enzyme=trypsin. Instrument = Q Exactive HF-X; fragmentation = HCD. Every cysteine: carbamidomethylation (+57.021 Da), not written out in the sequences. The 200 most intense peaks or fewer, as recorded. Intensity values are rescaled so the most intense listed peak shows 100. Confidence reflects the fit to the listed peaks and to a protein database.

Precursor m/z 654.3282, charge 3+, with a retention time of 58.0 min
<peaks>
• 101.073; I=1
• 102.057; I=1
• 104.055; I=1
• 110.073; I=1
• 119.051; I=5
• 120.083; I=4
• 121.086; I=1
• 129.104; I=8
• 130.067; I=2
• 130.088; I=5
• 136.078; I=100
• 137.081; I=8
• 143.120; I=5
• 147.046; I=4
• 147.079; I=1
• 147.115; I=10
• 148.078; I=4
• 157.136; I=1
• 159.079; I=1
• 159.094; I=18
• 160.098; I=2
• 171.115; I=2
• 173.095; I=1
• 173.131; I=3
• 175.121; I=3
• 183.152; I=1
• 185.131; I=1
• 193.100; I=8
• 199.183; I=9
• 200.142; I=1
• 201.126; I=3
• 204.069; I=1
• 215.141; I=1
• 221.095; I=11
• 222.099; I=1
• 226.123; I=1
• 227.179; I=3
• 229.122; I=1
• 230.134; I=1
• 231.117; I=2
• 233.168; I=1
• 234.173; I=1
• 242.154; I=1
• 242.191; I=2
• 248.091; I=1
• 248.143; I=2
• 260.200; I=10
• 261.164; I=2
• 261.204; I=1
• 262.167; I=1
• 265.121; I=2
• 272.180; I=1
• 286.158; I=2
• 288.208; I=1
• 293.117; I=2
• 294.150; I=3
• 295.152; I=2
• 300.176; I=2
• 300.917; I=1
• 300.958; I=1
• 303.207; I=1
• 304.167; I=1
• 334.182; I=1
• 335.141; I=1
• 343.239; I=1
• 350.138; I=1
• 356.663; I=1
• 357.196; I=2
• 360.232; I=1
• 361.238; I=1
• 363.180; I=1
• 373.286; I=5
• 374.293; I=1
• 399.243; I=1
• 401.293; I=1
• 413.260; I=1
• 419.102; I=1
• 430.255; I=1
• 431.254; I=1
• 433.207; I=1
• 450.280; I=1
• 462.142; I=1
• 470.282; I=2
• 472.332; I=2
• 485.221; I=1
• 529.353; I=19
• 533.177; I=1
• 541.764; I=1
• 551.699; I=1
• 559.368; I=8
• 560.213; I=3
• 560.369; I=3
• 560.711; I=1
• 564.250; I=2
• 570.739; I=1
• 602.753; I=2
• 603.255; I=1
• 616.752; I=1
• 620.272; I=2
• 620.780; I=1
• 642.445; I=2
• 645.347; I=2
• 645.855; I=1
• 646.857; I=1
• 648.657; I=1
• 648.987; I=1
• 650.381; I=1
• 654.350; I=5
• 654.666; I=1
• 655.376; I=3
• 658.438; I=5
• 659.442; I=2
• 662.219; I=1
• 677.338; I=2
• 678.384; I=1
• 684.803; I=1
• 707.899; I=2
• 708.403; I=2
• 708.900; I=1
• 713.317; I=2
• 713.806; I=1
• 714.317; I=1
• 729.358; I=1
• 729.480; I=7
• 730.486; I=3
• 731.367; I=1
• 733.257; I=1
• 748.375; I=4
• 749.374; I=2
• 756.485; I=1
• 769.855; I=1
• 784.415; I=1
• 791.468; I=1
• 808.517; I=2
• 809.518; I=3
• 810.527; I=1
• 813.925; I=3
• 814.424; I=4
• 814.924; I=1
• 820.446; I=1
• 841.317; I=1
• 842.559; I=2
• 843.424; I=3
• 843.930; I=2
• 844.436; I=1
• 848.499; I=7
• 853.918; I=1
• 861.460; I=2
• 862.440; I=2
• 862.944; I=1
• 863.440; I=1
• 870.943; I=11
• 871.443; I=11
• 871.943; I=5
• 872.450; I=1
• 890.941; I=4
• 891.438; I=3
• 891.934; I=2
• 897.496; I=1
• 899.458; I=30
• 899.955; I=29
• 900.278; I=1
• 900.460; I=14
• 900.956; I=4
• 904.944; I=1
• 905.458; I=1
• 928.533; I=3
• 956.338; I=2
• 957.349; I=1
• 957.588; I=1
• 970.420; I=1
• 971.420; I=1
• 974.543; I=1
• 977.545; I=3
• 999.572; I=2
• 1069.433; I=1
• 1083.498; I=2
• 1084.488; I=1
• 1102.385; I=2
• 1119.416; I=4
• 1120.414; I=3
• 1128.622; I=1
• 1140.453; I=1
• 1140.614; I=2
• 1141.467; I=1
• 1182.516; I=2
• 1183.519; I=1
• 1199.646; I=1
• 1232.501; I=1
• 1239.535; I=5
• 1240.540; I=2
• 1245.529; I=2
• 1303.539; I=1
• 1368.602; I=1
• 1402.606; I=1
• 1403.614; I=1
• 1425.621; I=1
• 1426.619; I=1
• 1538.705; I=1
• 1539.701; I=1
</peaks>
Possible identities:
1. YGNN[Ammonia-loss]DDRADDIAVWLLK (likely)
2. YGN[Ammonia-loss]NDDRADDIAVWLLK (long shot)
The fragments leave the site open.
Interpreted peaks under the best match:
y1-H2O	129.10
y1-NH3	130.09
imm(Y)	136.08
imm(Y) iso1	137.08
AV-CO internal	143.12
y1	147.12
IA-CO internal	157.14
imm(W)	159.09
imm(W) iso1	160.10
AV internal	171.12
IA internal	185.13
a2	193.10
LL-CO internal	199.18
DI-CO internal	201.13
b2	221.10
b2 iso1	222.10
LL internal	227.18
DI internal	229.12
y2-H2O	242.19
y2	260.20
y2 iso1	261.20
WL-CO internal	272.18
VW internal	286.16
WL internal	300.18
b3	335.14
AVW internal	357.20
y3	373.29
y3 iso1	374.29
VWL internal	399.24
WLL internal	413.26
IAVW internal	470.28
b10-NH3^2	551.70
y4	559.37
b10^2	560.21
y4 iso1	560.37
b10^2 iso1	560.71
b11^2	616.75
prec-NH3^3	648.66
prec-NH3^3 iso1	648.99
y11^2	650.38
y5	658.44
y5 iso1	659.44
b6	662.22
y12^2	707.90
y12^2 iso1	708.40
y12^2 iso2	708.90
y6	729.48
y6 iso1	730.49
y14^2	813.93
y14^2 iso1	814.42
y14^2 iso2	814.92
y7	842.56
y15-NH3^2	862.44
y15-NH3^2 iso1	862.94
y15-NH3^2 iso2	863.44
y15^2	870.94
y15^2 iso1	871.44
y15^2 iso2	871.94
y15^2 iso3	872.45
y16-NH3^2	890.94
y16-NH3^2 iso1	891.44
y16-NH3^2 iso2	891.93
y16^2	899.46
y16^2 iso1	899.96
y16^2 iso2	900.46
y16^2 iso3	900.96
y8	957.59
b10-NH3	1102.39
b10	1119.42
b10 iso1	1120.41
b11	1232.50
b12	1303.54
b13	1402.61
b13 iso1	1403.61